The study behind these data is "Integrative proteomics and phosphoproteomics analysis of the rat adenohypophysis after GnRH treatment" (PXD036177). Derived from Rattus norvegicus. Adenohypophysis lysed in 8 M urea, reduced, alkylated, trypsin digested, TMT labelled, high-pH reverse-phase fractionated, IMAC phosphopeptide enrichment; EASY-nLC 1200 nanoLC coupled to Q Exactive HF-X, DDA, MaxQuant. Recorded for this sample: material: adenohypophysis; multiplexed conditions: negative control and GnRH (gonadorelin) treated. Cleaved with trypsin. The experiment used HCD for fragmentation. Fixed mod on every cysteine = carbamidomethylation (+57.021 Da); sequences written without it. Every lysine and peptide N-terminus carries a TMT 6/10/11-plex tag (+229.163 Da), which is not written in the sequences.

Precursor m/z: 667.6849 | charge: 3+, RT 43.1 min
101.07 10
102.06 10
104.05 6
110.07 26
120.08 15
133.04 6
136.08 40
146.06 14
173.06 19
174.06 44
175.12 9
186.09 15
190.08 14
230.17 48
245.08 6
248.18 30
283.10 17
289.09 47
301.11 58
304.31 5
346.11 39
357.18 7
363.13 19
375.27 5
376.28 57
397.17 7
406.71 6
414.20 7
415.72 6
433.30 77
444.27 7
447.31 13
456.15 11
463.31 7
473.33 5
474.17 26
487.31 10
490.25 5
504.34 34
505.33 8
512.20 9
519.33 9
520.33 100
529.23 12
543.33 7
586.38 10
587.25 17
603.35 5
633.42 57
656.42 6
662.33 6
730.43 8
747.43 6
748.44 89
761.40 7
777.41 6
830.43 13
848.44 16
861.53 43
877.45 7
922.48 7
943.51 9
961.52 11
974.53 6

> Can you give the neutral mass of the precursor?
2000.033 Da [(m/z − 1.00728) × 3].

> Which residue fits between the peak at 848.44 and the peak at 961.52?
They sit 113.08 apart, and that matches leucine or isoleucine (L/I) (residue mass 113.08).

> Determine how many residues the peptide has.
Residue count: 14.

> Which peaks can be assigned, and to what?
376.28 = y1; 447.31 = y2; 504.34 = y3; 877.45 = y6; 490.25 = b2; 603.35 = b3; 761.40 = b5; 848.44 = b6; 961.52 = b7; 487.31 = y3-NH3; 662.33 = y10-H2O^2+; 830.43 = b6-H2O; 943.51 = b7-H2O; 102.06 = immonium E; 104.05 = immonium M; 136.08 = immonium Y; 230.17 = cleaved tag

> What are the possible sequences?
MEIGTSLYDEEGAK
Assignment confidence: high, 90%